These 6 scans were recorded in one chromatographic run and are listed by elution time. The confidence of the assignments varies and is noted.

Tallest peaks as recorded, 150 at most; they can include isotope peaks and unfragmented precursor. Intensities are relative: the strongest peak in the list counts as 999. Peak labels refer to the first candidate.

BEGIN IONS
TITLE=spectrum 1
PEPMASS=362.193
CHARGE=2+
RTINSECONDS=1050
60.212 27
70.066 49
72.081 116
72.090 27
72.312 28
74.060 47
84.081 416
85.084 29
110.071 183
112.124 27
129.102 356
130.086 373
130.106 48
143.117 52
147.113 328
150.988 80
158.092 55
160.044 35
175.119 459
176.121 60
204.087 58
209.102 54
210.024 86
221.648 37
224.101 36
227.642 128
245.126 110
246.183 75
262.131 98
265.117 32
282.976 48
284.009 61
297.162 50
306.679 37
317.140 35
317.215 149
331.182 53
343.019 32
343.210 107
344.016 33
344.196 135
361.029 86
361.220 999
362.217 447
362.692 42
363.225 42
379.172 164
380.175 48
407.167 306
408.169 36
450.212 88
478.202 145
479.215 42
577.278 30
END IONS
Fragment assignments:
| m/z | ion |
|---|---|
| 147.113 | y1 |
| 246.183 | y2 |
| 317.215 | y3 |
| 227.642 | y4 2+ |
| 306.679 | y6 2+ |
| 407.167 | b4 |
| 204.087 | b4 2+ |
| 478.202 | b5 |
| 577.278 | b6 |
| 129.102 | y1-H2O |
| 130.086 | y1-NH3 |
| 379.172 | a4 |
| 450.212 | a5 |
| 72.081 | imm(V) |
| 74.060 | imm(T) |
| 84.081 | imm(K-NH3) |
| 110.071 | imm(H) |
| 85.084 | imm(K-NH3) M+1 |
| 130.106 | y1-H2O M+1 |
| 380.175 | a4 M+1 |
| 408.169 | b4 M+1 |
First choice: [-17.0265]-QGTHAVK [75%]
Precursor neutral mass: 722.371 Da

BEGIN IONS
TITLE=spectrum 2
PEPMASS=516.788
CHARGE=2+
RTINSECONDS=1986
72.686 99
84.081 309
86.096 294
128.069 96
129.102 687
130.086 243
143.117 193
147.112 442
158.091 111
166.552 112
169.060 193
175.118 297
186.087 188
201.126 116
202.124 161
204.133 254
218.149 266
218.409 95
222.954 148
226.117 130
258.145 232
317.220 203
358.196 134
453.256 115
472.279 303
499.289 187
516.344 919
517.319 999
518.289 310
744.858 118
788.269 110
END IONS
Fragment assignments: nothing assigned
First choice: unassigned
Precursor neutral mass: 1031.561 Da

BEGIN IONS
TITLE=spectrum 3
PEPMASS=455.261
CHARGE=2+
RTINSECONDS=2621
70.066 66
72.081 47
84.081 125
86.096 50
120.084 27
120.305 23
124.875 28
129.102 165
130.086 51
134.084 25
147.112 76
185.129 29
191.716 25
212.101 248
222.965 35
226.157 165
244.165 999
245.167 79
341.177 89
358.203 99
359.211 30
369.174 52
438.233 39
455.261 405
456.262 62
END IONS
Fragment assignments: nothing assigned
First choice: none found
Precursor neutral mass: 908.507 Da

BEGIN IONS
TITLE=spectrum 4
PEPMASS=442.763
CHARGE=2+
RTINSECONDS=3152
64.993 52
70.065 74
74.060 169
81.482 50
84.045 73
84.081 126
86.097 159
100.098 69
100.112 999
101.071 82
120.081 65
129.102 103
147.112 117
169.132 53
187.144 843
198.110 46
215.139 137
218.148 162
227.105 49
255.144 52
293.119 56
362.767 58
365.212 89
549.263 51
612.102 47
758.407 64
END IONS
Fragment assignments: nothing assigned
First choice: not identified
Precursor neutral mass: 883.511 Da

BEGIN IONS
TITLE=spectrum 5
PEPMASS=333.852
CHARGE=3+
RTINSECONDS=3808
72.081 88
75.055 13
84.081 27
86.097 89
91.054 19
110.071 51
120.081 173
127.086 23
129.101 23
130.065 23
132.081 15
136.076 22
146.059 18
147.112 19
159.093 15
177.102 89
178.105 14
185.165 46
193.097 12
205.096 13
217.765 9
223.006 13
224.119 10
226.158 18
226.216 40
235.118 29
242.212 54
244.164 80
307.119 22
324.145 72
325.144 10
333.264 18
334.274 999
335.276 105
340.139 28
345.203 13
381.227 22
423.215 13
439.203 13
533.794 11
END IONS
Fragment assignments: nothing assigned
First choice: unassigned
Precursor neutral mass: 998.534 Da

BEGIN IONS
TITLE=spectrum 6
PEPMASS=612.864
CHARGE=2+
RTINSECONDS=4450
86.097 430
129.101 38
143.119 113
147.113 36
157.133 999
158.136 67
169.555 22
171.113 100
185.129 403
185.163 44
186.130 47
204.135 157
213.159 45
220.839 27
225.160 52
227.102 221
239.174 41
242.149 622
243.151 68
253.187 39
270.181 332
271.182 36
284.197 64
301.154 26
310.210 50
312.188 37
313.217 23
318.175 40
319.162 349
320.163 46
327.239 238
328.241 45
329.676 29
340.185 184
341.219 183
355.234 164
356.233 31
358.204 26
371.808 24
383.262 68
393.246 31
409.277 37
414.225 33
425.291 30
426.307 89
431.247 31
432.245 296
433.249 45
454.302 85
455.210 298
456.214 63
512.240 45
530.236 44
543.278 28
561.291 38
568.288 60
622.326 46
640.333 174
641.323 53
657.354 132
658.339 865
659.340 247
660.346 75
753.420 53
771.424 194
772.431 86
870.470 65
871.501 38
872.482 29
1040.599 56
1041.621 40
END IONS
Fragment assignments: nothing assigned
First choice: unassigned
Precursor neutral mass: 1223.713 Da

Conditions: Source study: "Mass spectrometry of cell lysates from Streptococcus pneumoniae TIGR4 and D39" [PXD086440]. Species listed for the study: Streptococcus pneumoniae TIGR4 and Streptococcus pneumoniae D39. The sample: strain: D39; genotype: wild type; material: cell lysate; extract: size-exclusion fractions 4-5, >10 kDa, SDS-PAGE band. Digest: trypsin. The fragmentation method was HCD, and the measurements were made on Q Exactive HF.